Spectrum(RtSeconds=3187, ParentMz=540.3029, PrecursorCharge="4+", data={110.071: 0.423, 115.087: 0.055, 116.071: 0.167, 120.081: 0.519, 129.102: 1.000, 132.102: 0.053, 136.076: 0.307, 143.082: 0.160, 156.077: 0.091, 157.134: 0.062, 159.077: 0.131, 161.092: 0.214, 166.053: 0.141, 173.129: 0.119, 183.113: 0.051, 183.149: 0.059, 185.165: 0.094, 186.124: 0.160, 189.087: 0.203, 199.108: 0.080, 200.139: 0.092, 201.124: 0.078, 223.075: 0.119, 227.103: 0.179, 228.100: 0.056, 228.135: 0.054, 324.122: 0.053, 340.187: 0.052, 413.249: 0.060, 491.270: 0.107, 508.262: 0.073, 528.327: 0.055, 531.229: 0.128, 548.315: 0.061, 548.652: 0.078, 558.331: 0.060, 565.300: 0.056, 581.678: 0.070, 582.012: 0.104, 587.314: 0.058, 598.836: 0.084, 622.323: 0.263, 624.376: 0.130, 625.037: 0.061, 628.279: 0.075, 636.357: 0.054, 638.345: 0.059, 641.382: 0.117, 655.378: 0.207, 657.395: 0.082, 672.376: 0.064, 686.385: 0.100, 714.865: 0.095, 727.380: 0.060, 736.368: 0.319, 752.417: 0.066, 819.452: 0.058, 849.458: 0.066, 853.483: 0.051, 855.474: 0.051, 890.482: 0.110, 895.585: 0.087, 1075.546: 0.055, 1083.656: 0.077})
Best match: STGAAKAVGKVIPELNGKLTGM(+15.99)
Estimated confidence: 0.50
Next best: STGAAKAVGKVLPELNGKLTGM(+15.99), probability 0.50
I/L variants: identical fragment masses.
Assignments (top candidate): 736.368: y7, 622.323: y6, 161.092: a2, 655.378: b14++, 189.087: b2, 166.053: y1, 159.077: y2-CH4SO, 223.075: y2, 686.385: b8, 548.652: y16+++ iso1, 1083.656: b12, 849.458: y8, 548.315: y16+++, 413.249: internal-LNGK, 587.314: b7, 228.100: b3-H2O, 565.300: y5, 1075.546: y10, 228.135: internal-AVG, 324.122: y3, 340.187: internal-IPE, 853.483: b10-H2O

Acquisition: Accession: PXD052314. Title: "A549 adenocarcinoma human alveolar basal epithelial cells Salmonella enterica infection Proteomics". The study's record names Escherichia coli and Homo sapiens. Experimental condition: strain: A549; material: cells. The spectra come from peptides that were not subjected to protease digestion. Instrument and fragmentation method: Orbitrap Exploris 480, HCD.